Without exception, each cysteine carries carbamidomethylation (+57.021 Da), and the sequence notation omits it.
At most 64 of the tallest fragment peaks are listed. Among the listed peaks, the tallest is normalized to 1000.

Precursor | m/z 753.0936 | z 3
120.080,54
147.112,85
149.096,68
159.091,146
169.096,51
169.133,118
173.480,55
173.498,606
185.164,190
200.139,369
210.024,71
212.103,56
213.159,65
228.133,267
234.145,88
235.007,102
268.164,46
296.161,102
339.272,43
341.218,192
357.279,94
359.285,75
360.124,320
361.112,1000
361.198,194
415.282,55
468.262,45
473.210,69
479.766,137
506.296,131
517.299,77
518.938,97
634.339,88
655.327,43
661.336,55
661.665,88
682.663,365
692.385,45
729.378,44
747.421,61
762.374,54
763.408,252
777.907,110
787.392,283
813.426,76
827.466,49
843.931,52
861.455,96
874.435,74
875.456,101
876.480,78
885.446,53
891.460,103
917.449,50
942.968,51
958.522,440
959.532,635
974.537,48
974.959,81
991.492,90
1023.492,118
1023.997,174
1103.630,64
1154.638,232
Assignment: NILPPTPIWAPVPNLSAELSK (highly likely)
Calculated mass: 2256.2518 Da
Matched intensity: 28%
Bond coverage: 9 of 20
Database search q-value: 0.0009
Protein's organism: Mus musculus
Precursor neutral mass: 2256.259 Da
Fragment annotation: 147.11 y(1), 159.09 imm. W, 200.14 a(2), 228.13 b(2), 234.15 y(2), 268.16 internal-APV, 296.16 internal-PPT, 341.22 b(3), 468.26 internal-PIWA, 479.77 y(9)²⁺, 506.30 internal-PPTPI, 634.34 y(6), 747.42 y(7), 861.46 y(8), 958.52 y(9), 1103.63 b(10), 1154.64 y(11)

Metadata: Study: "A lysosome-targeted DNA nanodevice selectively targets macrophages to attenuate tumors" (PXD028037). Taxonomy: Mus musculus. The proteins were cleaved with trypsin. Run on Orbitrap Fusion Lumos, fragmented with HCD.